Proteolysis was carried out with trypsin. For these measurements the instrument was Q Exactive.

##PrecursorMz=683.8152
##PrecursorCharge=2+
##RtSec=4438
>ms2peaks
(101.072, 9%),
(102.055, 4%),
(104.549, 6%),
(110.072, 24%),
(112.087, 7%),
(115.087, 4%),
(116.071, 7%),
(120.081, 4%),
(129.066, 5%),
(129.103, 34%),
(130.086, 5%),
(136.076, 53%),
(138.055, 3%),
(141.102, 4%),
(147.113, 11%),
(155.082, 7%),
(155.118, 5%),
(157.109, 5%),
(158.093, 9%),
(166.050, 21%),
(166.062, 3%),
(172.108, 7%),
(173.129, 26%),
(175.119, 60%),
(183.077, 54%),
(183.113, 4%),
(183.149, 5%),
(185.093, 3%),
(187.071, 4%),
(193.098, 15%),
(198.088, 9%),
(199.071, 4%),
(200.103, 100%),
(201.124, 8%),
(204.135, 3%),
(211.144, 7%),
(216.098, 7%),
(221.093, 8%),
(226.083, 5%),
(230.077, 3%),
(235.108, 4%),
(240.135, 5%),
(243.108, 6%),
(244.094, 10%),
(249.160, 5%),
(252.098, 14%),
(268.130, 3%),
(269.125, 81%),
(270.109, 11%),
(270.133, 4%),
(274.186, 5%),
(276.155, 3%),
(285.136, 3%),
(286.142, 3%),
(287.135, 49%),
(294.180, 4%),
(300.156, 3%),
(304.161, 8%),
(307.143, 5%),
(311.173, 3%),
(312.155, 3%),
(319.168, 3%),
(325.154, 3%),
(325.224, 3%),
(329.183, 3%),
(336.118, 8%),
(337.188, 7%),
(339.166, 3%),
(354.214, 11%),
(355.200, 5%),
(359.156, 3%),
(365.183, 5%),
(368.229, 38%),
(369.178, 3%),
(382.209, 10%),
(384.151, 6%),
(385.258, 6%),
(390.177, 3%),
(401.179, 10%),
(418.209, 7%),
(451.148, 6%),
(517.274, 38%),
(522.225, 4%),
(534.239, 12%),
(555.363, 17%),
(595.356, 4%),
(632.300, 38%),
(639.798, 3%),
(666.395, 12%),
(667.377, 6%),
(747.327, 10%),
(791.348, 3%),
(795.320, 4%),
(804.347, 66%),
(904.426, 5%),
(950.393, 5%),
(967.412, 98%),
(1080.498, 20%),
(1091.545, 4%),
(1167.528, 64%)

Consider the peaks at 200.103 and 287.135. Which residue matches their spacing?
Subtraction gives 87.032, which matches the residue mass of serine (S) (87.032).

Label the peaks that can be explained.
y1 +R = 175.119, y2 +E = 304.161, y3 +N = 418.209, y4 +V = 517.274, y5 +D = 632.300, y6 +D = 747.327, y7 +G = 804.347, y8 +Y = 967.412, y9 +I = 1080.498, y10 +S = 1167.528, b2 +AQ = 200.103, b3 +S = 287.135, y1-H2O = 157.109, y1-NH3 = 158.093, y3-NH3 = 401.179, y8-NH3 = 950.393, b2-NH3 = 183.077, b3-H2O = 269.125, b3-NH3 = 270.109, b4-H2O = 382.209, a2 = 172.108, internal-SI-CO = 173.129, internal-SI-H2O = 183.113, internal-YG-CO = 193.098, internal-QS-H2O = 198.088, internal-SI = 201.124, internal-QS = 216.098, internal-YG = 221.093, internal-NE-H2O = 226.083, internal-NE = 244.094, internal-QSI-H2O = 311.173, internal-QSI = 329.183, internal-YGD = 336.118, internal-YGDD = 451.148, immonium Q = 101.072, immonium E = 102.055, immonium R-NH3 = 112.087, immonium Y = 136.076

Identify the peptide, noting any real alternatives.
AQSIYGDDVNER, 0.99

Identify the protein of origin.
CTP synthase (pyrG, Q7WD72), residues 458 to 469.

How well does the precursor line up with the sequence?
Theory gives m/z 683.8153; the error is then -0.2 ppm.